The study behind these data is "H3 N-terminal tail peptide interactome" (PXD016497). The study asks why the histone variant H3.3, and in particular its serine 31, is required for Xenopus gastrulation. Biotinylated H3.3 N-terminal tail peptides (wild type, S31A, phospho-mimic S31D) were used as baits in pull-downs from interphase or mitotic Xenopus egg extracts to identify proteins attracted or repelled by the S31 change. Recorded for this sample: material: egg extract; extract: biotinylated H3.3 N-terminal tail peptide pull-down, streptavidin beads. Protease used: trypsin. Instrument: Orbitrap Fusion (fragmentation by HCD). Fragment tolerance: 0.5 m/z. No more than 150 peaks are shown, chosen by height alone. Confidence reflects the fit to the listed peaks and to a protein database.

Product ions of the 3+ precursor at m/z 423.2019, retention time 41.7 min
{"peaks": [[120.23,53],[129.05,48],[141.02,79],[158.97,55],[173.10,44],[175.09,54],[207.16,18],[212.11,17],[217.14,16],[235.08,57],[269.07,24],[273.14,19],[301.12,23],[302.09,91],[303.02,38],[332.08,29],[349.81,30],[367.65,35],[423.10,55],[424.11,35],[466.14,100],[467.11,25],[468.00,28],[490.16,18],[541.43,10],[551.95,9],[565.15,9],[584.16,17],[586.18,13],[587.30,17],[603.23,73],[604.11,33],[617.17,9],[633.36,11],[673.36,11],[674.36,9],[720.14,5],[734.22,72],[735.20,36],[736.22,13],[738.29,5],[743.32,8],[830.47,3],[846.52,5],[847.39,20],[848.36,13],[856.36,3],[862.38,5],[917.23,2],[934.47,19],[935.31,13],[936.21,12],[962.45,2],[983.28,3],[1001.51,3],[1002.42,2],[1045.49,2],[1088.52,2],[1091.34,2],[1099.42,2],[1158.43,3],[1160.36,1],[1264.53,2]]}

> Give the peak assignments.
175.09 → y1 +R
466.14 → y4 +YAG
603.23 → y5 +H
302.09 → y5 2+
734.22 → y6 +M
367.65 → y6 2+
847.39 → y7 +I
934.47 → y8 +S
468.00 → y8 2+
541.43 → y9 2+ +F
586.18 → y5-NH3
830.47 → y7-NH3
158.97 → a2
467.11 → y4 13C
604.11 → y5 13C
735.20 → y6 13C
848.36 → y7 13C
935.31 → y8 13C

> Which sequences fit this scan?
{"ADFSIMHYAGR": "99%"}

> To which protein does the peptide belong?
Myosin-9 (myh9.S, A0A1L8GGP5), residues 566 to 576 (other genes whose proteins hold it: 1).

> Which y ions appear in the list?
y1, y4, y5, y6, y7, y8 and y9.

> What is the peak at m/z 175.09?
You are looking at y1 at m/z 175.09, which corresponds to the last residue (R), charge 1+.